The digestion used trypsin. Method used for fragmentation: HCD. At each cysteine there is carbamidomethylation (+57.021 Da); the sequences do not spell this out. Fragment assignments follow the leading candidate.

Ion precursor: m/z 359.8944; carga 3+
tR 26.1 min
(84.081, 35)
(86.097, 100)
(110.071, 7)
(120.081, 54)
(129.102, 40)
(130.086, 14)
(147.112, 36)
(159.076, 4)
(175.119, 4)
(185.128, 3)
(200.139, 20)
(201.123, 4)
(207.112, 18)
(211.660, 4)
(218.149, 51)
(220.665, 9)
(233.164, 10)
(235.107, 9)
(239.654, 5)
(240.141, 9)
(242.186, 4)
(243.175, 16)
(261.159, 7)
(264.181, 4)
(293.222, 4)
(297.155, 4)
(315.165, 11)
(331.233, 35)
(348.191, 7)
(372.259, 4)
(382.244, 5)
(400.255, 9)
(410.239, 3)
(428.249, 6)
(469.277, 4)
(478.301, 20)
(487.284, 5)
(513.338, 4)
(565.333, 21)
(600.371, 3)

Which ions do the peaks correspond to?
immonium K-NH3 at 84.081 | immonium L/I at 86.097 | immonium F at 120.081 | y1-H2O at 129.102 | y1-NH3 at 130.086 | y1 at 147.112 | internal GT at 159.076 | internal IA at 185.128 | y2-H2O at 200.139 | y2-NH3 at 201.123 | internal SF-CO at 207.112 | y2 at 218.149 | internal FI-CO at 233.164 | internal SF at 235.107 | y4 2+ at 239.654 | b2 at 242.186 | internal FI at 261.159 | y3 at 331.233 | internal LSF at 348.191 | a4 at 372.259 | b4-H2O at 382.244 | b4 at 400.255 | y4 at 478.301 | b5 at 513.338 | y5 at 565.333 | b6 at 600.371

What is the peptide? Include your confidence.
1. LKGTLSFIAK (99%)

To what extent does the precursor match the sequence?
Since the calculated m/z is 359.8937, the error works out to +1.8 ppm.

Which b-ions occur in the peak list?
b2, b4, b5 and b6.

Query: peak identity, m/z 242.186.
m/z 242.186 is due to b2, that is, the first 2 residues (LK), charge 1+.